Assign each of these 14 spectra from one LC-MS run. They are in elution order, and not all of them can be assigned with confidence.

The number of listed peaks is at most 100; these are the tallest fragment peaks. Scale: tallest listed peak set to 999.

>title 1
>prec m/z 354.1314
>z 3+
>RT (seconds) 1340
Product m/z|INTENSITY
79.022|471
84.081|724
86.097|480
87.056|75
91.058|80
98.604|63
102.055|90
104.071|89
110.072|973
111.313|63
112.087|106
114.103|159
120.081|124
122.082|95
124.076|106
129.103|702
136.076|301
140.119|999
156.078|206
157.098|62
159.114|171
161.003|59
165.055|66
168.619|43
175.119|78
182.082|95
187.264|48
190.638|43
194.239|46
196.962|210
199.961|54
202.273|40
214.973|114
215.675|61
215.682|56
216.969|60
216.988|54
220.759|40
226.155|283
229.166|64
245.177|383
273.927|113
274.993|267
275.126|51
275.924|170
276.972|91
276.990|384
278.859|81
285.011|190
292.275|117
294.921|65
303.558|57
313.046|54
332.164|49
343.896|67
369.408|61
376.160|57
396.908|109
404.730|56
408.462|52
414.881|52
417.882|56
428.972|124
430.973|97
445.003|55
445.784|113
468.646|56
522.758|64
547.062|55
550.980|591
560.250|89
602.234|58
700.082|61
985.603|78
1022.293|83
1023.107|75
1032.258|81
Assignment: unknown
Observed mass: 1059.372 Da

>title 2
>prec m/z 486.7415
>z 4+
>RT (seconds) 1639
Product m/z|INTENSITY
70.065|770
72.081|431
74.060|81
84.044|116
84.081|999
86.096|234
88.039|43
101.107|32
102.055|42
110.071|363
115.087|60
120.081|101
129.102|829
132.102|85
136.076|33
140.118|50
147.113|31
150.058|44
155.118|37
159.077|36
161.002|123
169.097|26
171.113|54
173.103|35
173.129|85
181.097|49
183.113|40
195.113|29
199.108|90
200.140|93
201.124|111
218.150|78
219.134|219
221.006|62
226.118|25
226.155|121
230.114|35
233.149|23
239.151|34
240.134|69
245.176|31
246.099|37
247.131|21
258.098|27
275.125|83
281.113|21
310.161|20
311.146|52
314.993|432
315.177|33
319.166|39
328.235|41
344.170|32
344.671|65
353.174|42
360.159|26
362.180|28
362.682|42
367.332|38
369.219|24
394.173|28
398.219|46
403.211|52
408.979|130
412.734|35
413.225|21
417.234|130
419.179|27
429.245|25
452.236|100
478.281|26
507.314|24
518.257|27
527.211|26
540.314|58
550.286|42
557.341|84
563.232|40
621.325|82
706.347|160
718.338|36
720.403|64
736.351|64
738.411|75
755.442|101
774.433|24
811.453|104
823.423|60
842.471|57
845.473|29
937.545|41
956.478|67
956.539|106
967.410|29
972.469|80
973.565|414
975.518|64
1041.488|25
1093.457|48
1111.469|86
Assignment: no reliable match
Observed mass: 1942.937 Da

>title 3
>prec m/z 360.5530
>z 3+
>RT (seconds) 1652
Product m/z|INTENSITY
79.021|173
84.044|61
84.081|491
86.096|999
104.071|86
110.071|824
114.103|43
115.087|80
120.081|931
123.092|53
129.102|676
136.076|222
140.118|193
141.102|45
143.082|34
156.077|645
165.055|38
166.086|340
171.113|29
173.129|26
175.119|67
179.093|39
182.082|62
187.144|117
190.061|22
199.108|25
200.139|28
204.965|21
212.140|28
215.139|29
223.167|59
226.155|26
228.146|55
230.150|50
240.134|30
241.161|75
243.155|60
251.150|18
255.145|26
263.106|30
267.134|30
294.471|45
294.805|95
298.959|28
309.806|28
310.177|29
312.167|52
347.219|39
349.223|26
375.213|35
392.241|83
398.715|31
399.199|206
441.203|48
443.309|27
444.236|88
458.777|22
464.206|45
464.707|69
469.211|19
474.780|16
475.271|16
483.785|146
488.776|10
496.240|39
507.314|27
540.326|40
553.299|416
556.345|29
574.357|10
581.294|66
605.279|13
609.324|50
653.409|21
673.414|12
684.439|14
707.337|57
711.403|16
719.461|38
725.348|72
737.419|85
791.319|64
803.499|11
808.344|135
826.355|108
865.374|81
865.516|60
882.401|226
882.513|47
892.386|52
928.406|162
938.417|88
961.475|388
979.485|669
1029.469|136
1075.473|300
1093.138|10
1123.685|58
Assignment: ITKKLGEKY, very strong, 99%
Modifications: none | Chemical formula: C50H86N12O14 | Protein match: DNA/RNA-binding protein KIN17 (KIN, O60870) | Observed mass: 1078.637 Da
Fragment annotation:
- 86.096: Imm-L/I
- 84.081: Imm-K-NH3
- 136.076: Imm-Y
- 483.785: y8^2
- 187.144: a2
- 737.419: y6
- 182.082: y1
- 84.044: Imm-E-H2O
- 865.516: y7
- 609.324: y5
- 540.326: p^2
- 496.240: y4
- 215.139: b2
- 310.177: y2
- 474.780: y8-H2O^2
- 475.271: y8-NH3^2

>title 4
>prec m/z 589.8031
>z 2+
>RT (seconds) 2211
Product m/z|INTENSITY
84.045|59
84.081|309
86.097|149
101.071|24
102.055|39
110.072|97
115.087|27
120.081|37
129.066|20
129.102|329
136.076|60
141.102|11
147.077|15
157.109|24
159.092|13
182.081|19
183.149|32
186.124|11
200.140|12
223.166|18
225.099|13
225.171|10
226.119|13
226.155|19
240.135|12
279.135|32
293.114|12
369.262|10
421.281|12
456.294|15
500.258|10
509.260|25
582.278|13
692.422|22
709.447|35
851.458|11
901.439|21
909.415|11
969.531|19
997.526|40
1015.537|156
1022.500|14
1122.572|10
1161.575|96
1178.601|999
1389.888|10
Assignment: unknown
Observed mass: 1177.592 Da

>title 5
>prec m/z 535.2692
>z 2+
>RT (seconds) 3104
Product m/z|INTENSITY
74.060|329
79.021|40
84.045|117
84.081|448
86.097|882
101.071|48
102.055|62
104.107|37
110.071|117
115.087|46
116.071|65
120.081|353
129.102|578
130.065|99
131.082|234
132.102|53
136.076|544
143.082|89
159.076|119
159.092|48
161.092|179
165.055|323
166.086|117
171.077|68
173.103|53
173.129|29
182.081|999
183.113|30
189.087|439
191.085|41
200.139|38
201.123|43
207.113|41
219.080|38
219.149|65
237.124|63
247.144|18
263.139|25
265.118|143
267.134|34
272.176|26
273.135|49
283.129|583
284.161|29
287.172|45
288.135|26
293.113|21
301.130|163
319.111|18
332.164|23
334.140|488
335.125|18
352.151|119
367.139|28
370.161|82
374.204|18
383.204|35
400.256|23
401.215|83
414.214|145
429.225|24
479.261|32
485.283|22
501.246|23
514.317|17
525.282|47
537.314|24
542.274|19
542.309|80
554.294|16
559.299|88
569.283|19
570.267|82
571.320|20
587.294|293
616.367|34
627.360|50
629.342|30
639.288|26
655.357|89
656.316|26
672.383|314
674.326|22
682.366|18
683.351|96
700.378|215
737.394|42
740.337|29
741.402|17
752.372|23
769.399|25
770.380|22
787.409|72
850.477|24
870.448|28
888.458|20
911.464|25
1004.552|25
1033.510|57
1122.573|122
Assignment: FSHKSSLTY, strong, 90%
Modifications: none | Chemical formula: C49H72N12O15 | Protein match: Zinc finger protein 765 (ZNF765, Q7L2R6) | Observed mass: 1068.524 Da
Fragment annotation:
- 182.081: y1
- 86.097: Imm-L/I
- 283.129: y2
- 136.076: Imm-Y
- 84.081: Imm-K-NH3
- 120.081: Imm-F
- 74.060: Imm-T
- 587.294: b5
- 265.118: y2-H2O
- 110.071: Imm-H
- 559.299: a5
- 787.409: b7
- 207.113: a2
- 870.448: b8-H2O
- 656.316: b6-H2O
- 769.399: b7-H2O
- 674.326: b6
- 770.380: b7-NH3
- 888.458: b8
- 569.283: b5-H2O

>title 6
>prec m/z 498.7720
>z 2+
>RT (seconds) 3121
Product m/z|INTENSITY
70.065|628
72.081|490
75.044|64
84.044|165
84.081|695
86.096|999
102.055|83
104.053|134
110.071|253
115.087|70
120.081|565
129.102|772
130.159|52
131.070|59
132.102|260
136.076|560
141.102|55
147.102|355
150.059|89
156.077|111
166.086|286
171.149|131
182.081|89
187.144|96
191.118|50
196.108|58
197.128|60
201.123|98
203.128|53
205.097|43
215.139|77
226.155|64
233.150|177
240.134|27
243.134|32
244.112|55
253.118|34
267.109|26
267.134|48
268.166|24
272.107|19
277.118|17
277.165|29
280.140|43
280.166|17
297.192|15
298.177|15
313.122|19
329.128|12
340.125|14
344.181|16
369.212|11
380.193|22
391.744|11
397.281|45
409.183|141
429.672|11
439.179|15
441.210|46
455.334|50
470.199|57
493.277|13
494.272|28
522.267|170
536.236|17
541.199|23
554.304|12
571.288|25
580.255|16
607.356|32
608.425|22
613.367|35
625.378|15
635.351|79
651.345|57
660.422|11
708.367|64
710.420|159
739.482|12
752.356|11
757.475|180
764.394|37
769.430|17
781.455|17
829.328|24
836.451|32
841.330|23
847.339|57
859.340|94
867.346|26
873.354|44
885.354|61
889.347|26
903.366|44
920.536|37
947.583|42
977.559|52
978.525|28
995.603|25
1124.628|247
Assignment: AAHEIIETI, strong, 90%
Modifications: none | Chemical formula: C44H73N11O15 | Protein match: Histone-lysine N-methyltransferase, H3 lysine-79 specific (DOT1L, Q8TEK3) | Observed mass: 995.529 Da
Fragment annotation:
- 86.096: Imm-L/I
- 132.102: y1
- 110.071: Imm-H
- 233.150: y2
- 522.267: b5
- 84.044: Imm-E-H2O
- 409.183: b4
- 102.055: Imm-E
- 635.351: b6
- 215.139: y2-H2O
- 115.087: a2
- 205.097: b4^2
- 280.140: b3
- 764.394: b7
- 836.451: y7-H2O
- 607.356: a6
- 494.272: a5
- 380.193: HEI internal
- 344.181: y3-H2O
- 493.277: HEII internal

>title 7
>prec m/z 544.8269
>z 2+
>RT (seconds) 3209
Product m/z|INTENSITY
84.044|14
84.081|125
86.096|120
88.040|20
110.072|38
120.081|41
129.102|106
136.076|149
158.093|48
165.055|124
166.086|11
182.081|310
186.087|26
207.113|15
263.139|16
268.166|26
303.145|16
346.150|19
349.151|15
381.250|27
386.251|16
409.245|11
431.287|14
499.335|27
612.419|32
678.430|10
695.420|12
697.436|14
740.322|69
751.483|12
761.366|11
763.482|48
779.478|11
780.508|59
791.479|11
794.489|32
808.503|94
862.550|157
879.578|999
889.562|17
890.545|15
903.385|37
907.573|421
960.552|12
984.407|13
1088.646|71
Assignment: SIPLRQLVY, moderate, 80% or KLRPEIAVY, very weak, 15%
Observed mass: 1087.639 Da
Fragment annotation under the best match:
- 879.578: a8
- 907.573: b8
- 182.081: y1
- 136.076: Imm-Y
- 86.096: Imm-L/I
- 808.503: b7
- 1088.646: p
- 780.508: a7
- 889.562: b8-H2O
- 263.139: y2-H2O
- 890.545: b8-NH3
- 84.044: Imm-Q-NH3
- 695.420: b6
- 791.479: y6

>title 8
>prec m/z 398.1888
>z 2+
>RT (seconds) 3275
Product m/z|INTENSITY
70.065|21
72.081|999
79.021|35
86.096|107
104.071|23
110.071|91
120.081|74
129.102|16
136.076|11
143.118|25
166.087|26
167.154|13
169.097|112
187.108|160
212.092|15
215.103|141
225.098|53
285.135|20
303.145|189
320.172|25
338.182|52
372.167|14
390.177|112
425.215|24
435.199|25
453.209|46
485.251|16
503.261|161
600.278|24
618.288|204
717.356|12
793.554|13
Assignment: unidentified
Observed mass: 794.363 Da

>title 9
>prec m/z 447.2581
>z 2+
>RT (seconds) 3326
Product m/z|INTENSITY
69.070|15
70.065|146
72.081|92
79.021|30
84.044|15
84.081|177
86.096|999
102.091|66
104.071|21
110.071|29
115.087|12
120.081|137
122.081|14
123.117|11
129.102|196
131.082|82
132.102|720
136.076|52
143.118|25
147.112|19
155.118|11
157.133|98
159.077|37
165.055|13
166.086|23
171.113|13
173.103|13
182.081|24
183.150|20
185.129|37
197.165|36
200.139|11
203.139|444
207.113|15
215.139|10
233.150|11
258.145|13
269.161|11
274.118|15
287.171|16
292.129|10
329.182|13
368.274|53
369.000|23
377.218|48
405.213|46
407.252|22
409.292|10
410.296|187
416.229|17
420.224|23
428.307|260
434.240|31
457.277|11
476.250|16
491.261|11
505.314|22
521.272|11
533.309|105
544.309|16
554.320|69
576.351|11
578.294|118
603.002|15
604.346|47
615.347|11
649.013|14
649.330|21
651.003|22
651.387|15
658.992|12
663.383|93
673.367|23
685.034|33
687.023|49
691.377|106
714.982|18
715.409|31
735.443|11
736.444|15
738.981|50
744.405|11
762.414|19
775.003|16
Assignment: SAKFSGIAL, strong, 95%
Modifications: none | Chemical formula: C41H68N10O12 | Protein match: Solute carrier family 35 member F5 (SLC35F5, Q8WV83) | Observed mass: 892.502 Da
Fragment annotation:
- 86.096: Imm-L/I
- 132.102: y1
- 203.139: y2
- 84.081: Imm-K-NH3
- 120.081: Imm-F
- 578.294: b6
- 691.377: b7
- 663.383: a7
- 131.082: a2
- 405.213: FSGI internal
- 159.077: b2
- 185.129: y2-H2O
- 434.240: b4
- 143.118: GI-CO internal
- 420.224: KFSG internal
- 673.367: b7-H2O
- 762.414: b8
- 416.229: b4-H2O
- 287.171: b3
- 274.118: FSG-H2O internal
- 171.113: GI internal
- 258.145: SGI internal
- 329.182: SGIA internal
- 521.272: b5
- 269.161: b3-H2O
- 200.139: AK internal
- 735.443: y7
- 744.405: b8-H2O
- 292.129: FSG internal

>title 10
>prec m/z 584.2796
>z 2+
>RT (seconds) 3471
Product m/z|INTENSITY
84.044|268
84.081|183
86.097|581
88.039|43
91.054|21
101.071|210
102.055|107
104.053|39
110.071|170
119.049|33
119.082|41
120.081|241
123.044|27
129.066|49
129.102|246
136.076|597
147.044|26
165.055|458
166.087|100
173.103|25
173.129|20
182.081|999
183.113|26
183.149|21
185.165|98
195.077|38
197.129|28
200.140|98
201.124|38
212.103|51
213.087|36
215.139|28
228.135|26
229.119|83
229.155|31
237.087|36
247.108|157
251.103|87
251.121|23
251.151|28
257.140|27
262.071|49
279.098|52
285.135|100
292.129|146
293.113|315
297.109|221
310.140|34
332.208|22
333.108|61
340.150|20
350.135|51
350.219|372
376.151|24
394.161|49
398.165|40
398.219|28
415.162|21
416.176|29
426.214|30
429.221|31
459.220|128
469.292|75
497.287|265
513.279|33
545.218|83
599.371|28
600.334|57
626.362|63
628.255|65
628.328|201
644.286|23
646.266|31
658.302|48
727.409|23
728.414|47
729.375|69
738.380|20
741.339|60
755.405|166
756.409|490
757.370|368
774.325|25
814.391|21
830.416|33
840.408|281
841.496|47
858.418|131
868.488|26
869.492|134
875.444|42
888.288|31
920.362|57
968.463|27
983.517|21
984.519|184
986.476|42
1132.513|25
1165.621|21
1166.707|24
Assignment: VIHFMETQY, very strong, 98%
Modifications: none | Chemical formula: C54H78N12O15S | Protein match: tRNA pseudouridine synthase Pus10 (PUS10, Q3MIT2) | Observed mass: 1166.545 Da
Fragment annotation:
- 182.081: y1
- 136.076: Imm-Y
- 86.097: Imm-L/I
- 350.219: b3
- 757.370: b6
- 293.113: y2-NH3
- 840.408: b7-H2O
- 84.044: Imm-E-H2O
- 497.287: b4
- 120.081: Imm-F
- 101.071: Imm-Q
- 628.328: b5
- 110.071: Imm-H
- 292.129: y2-H2O
- 858.418: b7
- 102.055: Imm-E
- 285.135: HF internal
- 185.165: a2
- 545.218: HFME internal
- 469.292: a4
- 729.375: a6
- 600.334: a5
- 394.161: y3-NH3
- 986.476: b8
- 104.053: Imm-M
- 310.140: y2
- 416.176: HFM internal
- 398.219: IHF internal
- 251.151: IH internal
- 257.140: HF-CO internal
- 968.463: b8-H2O
- 332.208: b3-H2O
Further peaks fit a co-eluting peptide: NIREIEIDY, 2+, precursor 582.80. Ions: b2 228.135, y2 297.109, b4 513.279, b5 626.362, b6 755.405, b7 868.488, b8 983.517

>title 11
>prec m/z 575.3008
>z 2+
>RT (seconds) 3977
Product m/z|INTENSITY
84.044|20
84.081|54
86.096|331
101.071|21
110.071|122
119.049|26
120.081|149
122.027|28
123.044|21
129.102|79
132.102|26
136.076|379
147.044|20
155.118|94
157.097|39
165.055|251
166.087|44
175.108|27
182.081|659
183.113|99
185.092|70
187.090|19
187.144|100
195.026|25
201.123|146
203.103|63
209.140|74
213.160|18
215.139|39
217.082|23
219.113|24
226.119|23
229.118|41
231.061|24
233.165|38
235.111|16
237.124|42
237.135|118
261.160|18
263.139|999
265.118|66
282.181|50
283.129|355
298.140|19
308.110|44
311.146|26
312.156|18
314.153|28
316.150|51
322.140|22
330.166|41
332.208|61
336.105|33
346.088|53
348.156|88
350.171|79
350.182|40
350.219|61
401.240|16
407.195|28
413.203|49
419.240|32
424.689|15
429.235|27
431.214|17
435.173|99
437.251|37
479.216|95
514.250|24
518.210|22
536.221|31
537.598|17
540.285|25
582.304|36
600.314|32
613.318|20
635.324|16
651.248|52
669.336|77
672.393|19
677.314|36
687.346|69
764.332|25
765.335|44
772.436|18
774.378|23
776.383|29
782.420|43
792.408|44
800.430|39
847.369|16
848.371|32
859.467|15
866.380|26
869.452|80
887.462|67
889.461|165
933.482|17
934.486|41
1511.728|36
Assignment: HVISYSLSPF, very strong, 99%
Modifications: none | Chemical formula: C55H80N12O15 | Protein match: Cytochrome b-c1 complex subunit 8 (UQCRQ, O14949) | Observed mass: 1148.587 Da
Fragment annotation:
- 263.139: y2
- 136.076: Imm-Y
- 86.096: Imm-L/I
- 120.081: Imm-F
- 201.123: IS internal
- 110.071: Imm-H
- 237.135: b2
- 183.113: IS-H2O internal
- 869.452: b8-H2O
- 350.171: y3
- 669.336: b6-H2O
- 209.140: a2
- 185.092: SP internal
- 687.346: b6
- 887.462: b8
- 350.219: b3
- 332.208: b3-H2O
- 166.087: y1
- 782.420: b7-H2O
- 157.097: SP-CO internal
- 800.430: b7
- 437.251: b4
- 582.304: b5-H2O
- 600.314: b5
- 419.240: b4-H2O
- 772.436: a7
- 213.160: VI internal
- 859.467: a8

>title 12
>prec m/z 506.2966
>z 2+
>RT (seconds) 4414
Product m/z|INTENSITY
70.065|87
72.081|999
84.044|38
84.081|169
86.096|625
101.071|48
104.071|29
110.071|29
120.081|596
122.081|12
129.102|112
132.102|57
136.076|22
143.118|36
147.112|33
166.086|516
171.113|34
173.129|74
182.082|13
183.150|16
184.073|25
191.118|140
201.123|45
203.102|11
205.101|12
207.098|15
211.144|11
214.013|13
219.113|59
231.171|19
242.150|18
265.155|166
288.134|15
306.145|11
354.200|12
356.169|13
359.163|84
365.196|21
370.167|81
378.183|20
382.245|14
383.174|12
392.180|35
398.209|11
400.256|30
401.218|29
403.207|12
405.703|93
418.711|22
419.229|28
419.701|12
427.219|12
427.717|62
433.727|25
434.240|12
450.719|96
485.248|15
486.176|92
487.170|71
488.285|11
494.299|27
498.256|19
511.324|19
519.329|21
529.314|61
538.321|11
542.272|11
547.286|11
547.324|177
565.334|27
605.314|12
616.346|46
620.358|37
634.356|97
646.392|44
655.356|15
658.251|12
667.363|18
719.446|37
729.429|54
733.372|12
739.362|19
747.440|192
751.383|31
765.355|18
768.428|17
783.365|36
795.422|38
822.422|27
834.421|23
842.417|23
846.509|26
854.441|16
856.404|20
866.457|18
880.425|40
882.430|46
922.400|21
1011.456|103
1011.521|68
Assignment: SLKAFSIVF, strong, 95%
Modifications: none | Chemical formula: C50H78N10O12 | Protein match: Dynein axonemal heavy chain 9 (DNAH9, Q9NYC9) | Observed mass: 1010.579 Da
Fragment annotation:
- 72.081: Imm-V
- 86.096: Imm-L/I
- 120.081: Imm-F
- 166.086: y1
- 747.440: b7
- 547.324: b5
- 84.081: Imm-K-NH3
- 265.155: y2
- 191.118: AF-CO internal
- 634.356: b6
- 173.129: a2
- 529.314: b5-H2O
- 219.113: AF internal
- 729.429: b7-H2O
- 616.346: b6-H2O
- 201.123: b2
- 719.446: a7
- 400.256: b4
- 419.229: AFSI internal
- 846.509: b8
- 519.329: a5
- 288.134: AFS-H2O internal
- 382.245: b4-H2O
- 434.240: KAFS internal
- 306.145: AFS internal

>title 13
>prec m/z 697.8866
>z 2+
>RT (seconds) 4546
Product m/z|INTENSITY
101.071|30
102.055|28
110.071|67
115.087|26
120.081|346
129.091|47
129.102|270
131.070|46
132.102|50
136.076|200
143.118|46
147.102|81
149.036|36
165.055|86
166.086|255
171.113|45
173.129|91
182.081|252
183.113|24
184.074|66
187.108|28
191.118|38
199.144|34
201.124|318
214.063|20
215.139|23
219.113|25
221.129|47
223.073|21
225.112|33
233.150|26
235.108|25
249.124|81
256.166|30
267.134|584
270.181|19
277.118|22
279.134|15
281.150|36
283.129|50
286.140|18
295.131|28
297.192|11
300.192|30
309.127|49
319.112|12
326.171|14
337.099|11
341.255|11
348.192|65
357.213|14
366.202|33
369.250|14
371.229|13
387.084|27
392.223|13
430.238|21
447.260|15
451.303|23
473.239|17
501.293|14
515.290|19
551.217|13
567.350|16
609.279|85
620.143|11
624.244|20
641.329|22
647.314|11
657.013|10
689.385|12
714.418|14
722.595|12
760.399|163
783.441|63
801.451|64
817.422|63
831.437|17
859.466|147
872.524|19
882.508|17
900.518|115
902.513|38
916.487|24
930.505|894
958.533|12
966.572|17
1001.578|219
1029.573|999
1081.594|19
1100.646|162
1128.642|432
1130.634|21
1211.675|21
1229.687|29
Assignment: IIRDFDVAVVTF, strong, 95%
Modifications: none | Chemical formula: C66H103N15O18 | Protein match: Protein mono-ADP-ribosyltransferase PARP14 (PARP14, Q460N5) | Observed mass: 1393.759 Da
Fragment annotation:
- 1029.573: b9
- 930.505: b8
- 267.134: y2
- 1128.642: b10
- 120.081: Imm-F
- 201.124: VT internal
- 166.086: y1
- 1001.578: a9
- 760.399: b6
- 1100.646: a10
- 859.466: b7
- 173.129: VT-CO internal
- 249.124: y2-H2O
- 348.192: y3-H2O
- 143.118: VA-CO internal
- 171.113: VA internal
- 902.513: a8
- 199.144: VV internal
- 366.202: y3
- 300.192: VVT internal
- 1229.687: b11
- 183.113: VT-H2O internal
- 430.238: b7^2
- 1211.675: b11-H2O
- 270.181: VAV internal
- 515.290: b9^2
- 286.140: DVA internal
- 447.260: y4-H2O
- 369.250: VAVV internal
- 371.229: AVVT internal

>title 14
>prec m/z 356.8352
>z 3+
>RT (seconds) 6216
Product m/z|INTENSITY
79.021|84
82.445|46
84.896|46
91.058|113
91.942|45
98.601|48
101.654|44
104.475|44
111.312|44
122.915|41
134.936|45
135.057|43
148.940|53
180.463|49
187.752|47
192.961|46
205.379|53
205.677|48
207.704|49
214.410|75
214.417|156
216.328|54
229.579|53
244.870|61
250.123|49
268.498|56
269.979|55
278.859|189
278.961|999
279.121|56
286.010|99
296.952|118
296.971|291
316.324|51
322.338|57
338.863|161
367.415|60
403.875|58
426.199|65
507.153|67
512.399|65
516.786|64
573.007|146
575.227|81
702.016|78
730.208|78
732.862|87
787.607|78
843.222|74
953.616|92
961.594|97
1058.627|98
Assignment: unidentified
Observed mass: 1067.484 Da

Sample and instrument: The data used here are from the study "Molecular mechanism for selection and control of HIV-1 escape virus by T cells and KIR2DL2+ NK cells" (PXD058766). Species listed for the study: Homo sapiens and Human immunodeficiency virus 1. Sample details: strain: CD4.221-C*12:02; material: B lymphoblastoid cells; treatment: HIV-1 NL4-3 PolV472A infection; genotype: virus Pol V472A mutant; time: 3 days post infection; extract: HLA class I peptides (W6/32 immunoprecipitation); fraction: even fraction pool. No digest: the peptides were measured without adding a protease. The instrument in this experiment was Q Exactive HF.